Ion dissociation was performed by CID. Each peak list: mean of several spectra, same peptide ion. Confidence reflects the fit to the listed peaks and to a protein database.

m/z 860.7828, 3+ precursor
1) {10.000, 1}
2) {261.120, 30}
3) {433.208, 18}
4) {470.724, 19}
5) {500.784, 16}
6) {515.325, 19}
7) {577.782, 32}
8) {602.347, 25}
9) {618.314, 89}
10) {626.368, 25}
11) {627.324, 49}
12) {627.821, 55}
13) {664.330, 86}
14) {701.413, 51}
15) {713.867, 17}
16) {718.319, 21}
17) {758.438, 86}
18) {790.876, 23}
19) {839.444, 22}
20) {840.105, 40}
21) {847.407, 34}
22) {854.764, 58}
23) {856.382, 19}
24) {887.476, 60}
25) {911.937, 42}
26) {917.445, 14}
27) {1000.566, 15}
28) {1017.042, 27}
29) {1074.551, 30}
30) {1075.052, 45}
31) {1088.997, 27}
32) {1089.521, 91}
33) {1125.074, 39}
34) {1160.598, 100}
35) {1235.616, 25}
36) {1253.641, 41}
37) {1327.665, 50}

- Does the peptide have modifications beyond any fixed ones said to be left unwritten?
  Yes, it has oxidation on M2 and deamidation on N5.

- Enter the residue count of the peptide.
  The peptide is 24 residues long.

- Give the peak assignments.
  y22++ 1160.60
b12-H2O++ 618.31
y12++ 664.33
y7 758.44
y8 887.48
p-H2O+++ 854.76
b12++ iso1 627.82
y6 701.41
y12 1327.67
b12++ 627.32
y20++ iso1 1075.05
b17++ 911.94
b12 1253.64
y21++ 1125.07
b16++ 847.41
b11++ 577.78
y20++ 1074.55
b2 261.12
y19++ 1017.04
b12-H2O 1235.62
y5 602.35
b15++ 790.88
p-CH4SO+++ 839.44
y4 515.33
b9++ 470.72
b4 433.21
y13++ 713.87
y9++ 500.78
y9 1000.57

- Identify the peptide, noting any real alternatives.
    IM(+15.99)ATN(+0.98)GVVHLTVPDDLEGVSNILR (almost certain)

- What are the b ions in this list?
  b2, b4, b9, b11, b12, b15, b16 and b17.

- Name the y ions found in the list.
  y4, y5, y6, y7, y8, y9, y12, y13, y19, y20, y21 and y22.

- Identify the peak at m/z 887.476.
  m/z 887.476 is assigned as y8, that is, the last 8 residues (EGVSNILR), charge 1+.

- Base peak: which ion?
  At m/z 1160.598 the ion is y22++, which denotes the last 22 residues (ATNGVVHLTVPDDLEGVSNILR), charge 2+.